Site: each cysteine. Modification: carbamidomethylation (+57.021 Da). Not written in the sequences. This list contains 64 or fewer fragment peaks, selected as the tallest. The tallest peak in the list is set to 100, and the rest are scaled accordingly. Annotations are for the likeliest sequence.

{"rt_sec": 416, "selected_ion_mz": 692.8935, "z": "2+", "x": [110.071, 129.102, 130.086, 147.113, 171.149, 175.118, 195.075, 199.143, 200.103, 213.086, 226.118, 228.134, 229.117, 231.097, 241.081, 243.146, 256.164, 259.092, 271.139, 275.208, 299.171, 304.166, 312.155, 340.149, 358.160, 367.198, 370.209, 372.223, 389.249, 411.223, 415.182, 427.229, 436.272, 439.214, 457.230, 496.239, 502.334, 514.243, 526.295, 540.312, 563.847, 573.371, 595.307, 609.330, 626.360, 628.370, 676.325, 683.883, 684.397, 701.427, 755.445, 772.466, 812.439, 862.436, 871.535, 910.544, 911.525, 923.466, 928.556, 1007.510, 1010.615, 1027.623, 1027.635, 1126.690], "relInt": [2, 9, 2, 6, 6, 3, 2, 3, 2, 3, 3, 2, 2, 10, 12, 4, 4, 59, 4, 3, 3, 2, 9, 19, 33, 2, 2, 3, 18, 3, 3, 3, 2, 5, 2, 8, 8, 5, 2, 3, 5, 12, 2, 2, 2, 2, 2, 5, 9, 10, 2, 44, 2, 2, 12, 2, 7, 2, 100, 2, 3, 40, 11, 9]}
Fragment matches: 147.113 = y1 | 275.208 = y2 | 389.249 = y3 | 502.334 = y4 | 573.371 = y5 | 701.427 = y6 | 772.466 = y7 | 871.535 = y8 | 436.272 = y8++ | 928.556 = y9 | 1027.623 = y10 | 1126.690 = y11 | 563.847 = y11++ | 628.370 = y12++ | 259.092 = b2 | 358.160 = b3 | 457.230 = b4 | 129.102 = y1-H2O | 130.086 = y1-NH3 | 372.223 = y3-NH3 | 684.397 = y6-NH3 | 755.445 = y7-NH3 | 911.525 = y9-NH3 | 241.081 = b2-H2O | 340.149 = b3-H2O | 439.214 = b4-H2O | 496.239 = b5-H2O | 595.307 = b6-H2O | 231.097 = a2 | 683.883 = precursor-H2O++ | 171.149 = internal-VV-CO | 199.143 = internal-VV | 200.103 = internal-AQ | 228.134 = internal-IN | 229.117 = internal-EV | 243.146 = internal-NK | 256.164 = internal-VVG | 271.139 = internal-AQA | 299.171 = internal-VAQ | 370.209 = internal-VAQA | 427.229 = internal-QAIN
Peptide call: EEVVGVAQAINKK, 99%
PTMs: none
Bond coverage: 12 of 12
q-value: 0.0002
Measured neutral mass: 1383.772 Da
Residues whose order the peaks leave open: none

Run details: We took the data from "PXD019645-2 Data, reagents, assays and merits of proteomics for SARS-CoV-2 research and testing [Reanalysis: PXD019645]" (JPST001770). Peptides were generated by digestion with trypsin. Acquisition was done on Orbitrap Fusion Lumos.